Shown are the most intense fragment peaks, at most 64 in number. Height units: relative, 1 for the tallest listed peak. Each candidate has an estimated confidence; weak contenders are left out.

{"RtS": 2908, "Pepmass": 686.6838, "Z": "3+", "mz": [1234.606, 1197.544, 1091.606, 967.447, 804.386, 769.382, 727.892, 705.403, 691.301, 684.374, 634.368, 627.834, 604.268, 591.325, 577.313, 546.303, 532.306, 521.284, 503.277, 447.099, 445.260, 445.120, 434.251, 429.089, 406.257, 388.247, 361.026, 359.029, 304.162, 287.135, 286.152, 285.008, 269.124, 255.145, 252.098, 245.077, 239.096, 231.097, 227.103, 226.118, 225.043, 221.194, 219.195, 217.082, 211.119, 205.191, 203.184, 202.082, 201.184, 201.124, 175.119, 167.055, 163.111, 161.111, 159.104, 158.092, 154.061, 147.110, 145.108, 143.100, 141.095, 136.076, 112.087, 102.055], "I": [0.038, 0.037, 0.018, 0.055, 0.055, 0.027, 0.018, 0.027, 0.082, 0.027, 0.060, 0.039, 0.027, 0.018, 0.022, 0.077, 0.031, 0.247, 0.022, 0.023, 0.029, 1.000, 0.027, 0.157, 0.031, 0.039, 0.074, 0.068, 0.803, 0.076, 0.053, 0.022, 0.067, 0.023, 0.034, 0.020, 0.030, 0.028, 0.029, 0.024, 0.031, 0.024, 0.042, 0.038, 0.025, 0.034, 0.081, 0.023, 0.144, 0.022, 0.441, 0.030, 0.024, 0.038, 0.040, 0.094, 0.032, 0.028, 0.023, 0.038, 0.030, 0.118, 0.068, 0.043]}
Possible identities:
1) [iTRAQ8plex]-TDIARTEYLSNADER | 99%
Formula: C79[13C]7H140N25[15N]O32
Calculated mass: 2057.0332 Da
Precursor error: -1.8 ppm
Intensity explained: 53%
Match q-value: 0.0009
Observed mass: 2057.030 Da
Residues whose order the peaks leave open: T6-E7, N11-D13
Interpreted peaks:
* 175.119 = y1
* 304.162 = y2
* 604.268 = y5
* 691.301 = y6
* 804.386 = y7
* 967.447 = y8
* 1197.544 = y10
* 769.382 = y13++
* 406.257 = b1
* 521.284 = b2
* 634.368 = b3
* 705.403 = b4
* 1091.606 = b7
* 546.303 = b7++
* 627.834 = b8++
* 684.374 = b9++
* 727.892 = b10++
* 158.092 = y1-NH3
* 286.152 = y2-H2O
* 287.135 = y2-NH3
* 503.277 = b2-H2O
* 201.124 = int. LS
* 202.082 = int. SN
* 217.082 = int. DE-CO
* 231.097 = int. TE
* 245.077 = int. DE
* 102.055 = imm E
* 112.087 = imm R-NH3
* 136.076 = imm Y

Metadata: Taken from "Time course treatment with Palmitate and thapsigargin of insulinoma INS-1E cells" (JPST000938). Biological source: Rattus rattus. Sample details: material: INS-1E insulinoma cells; strain: INS-1E. Protease for the digest: trypsin. Instrument: LTQ Orbitrap Velos (fragmentation by HCD).